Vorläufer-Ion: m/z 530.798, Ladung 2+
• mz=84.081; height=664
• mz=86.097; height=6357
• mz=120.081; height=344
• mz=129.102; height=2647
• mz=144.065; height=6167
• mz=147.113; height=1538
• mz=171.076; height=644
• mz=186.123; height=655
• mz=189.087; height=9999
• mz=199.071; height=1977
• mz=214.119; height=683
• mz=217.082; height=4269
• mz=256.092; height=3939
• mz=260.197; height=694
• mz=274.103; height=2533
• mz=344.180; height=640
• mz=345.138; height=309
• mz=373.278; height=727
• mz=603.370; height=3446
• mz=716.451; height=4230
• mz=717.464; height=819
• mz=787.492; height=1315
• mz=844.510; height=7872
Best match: DTGALTELLK
Certainty: 0.75
Lower-ranked matches: DTGAITELLK 0.25
Ion assignments (top candidate):
ion	m/z
Imm-K-NH3	84.081
Imm-L/I	86.097
y1-H2O	129.102
y1	147.113
a2	189.087
b2-H2O	199.071
b2	217.082
b3-H2O	256.092
y2	260.197
b3	274.103
internal LTE	344.180
b4	345.138
y3	373.278
y5	603.370
y6	716.451
y7	787.492
y8	844.510

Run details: The biological source of the sample is Pseudomonas putida KT2440. Sample details: strain: PaW85 (KT2440 isogenic); material: whole cells; genotype: wild type; medium: M9 glucose + casamino acids; time: mid-log phase. Protease for the digest: trypsin. Instrument = LTQ Orbitrap XL.